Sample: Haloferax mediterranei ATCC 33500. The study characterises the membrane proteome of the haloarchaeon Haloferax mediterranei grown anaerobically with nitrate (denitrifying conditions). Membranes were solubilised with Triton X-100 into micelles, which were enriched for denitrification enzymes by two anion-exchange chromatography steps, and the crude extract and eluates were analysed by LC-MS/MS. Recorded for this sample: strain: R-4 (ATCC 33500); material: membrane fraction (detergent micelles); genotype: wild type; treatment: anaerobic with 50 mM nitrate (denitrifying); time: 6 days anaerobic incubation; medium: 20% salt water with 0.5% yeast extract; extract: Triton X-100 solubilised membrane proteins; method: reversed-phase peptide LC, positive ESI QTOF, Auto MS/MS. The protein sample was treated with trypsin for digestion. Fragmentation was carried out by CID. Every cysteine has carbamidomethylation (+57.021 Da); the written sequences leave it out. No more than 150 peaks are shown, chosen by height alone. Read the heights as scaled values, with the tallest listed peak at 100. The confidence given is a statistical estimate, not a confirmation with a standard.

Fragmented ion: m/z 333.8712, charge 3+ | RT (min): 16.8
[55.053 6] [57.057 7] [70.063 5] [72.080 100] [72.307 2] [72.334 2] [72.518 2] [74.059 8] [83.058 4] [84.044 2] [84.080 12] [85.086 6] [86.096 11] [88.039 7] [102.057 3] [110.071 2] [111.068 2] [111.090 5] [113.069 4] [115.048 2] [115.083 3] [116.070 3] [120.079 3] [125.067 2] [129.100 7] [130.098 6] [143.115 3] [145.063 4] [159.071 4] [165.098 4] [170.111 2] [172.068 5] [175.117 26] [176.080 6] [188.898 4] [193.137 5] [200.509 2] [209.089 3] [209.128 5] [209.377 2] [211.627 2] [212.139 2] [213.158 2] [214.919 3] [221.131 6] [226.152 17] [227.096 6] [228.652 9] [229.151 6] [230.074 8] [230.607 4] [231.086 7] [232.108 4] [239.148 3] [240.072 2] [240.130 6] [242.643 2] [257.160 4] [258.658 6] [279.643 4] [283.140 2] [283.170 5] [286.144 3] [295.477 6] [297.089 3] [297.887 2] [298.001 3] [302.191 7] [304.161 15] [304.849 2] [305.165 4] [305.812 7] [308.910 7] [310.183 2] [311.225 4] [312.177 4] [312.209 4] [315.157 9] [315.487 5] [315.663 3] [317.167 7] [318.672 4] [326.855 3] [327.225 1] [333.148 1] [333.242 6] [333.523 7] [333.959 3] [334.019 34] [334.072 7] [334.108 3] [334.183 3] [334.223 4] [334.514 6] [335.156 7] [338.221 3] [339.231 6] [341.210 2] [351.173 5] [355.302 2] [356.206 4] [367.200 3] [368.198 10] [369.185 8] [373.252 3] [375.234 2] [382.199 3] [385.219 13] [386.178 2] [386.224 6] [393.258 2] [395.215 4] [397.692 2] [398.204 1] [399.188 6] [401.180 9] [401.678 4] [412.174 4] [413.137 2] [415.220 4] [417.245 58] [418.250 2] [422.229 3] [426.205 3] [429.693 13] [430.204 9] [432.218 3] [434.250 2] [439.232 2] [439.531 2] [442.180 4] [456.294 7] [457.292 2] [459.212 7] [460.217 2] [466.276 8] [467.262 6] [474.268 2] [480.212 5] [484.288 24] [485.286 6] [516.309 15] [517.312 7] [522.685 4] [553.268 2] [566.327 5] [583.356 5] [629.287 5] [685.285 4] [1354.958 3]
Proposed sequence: KQQVVIER
P(correct): 0.99
PTMs: none
Elemental formula: C43H78N14O13
Precursor mass error: +4.5 ppm
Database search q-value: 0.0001
Measured neutral mass: 998.592 Da
Order not fixed by the main ion series: K1-Q2
Assigned peaks: imm V (72.08) | y3 (417.25) | y1 (175.12) | b4 (484.29) | y2 (304.16) | y4 (516.31) | b3 (385.22) | imm K-NH3 (84.08) | imm L/I (86.10) | b4-H2O (466.28) | y4 13C (517.31) | a4 (456.29) | b4-NH3 (467.26) | y4++ (258.66) | b3 13C (386.22) | b5 (583.36) | y3++ (209.13) | b5-NH3 (566.33) | b2 (257.16) | y2 13C (305.17) | b2-H2O (239.15) | b2-H2O++ (120.08) | imm E-H2O (84.04) | int. VI (213.16) | y3 13C (418.25)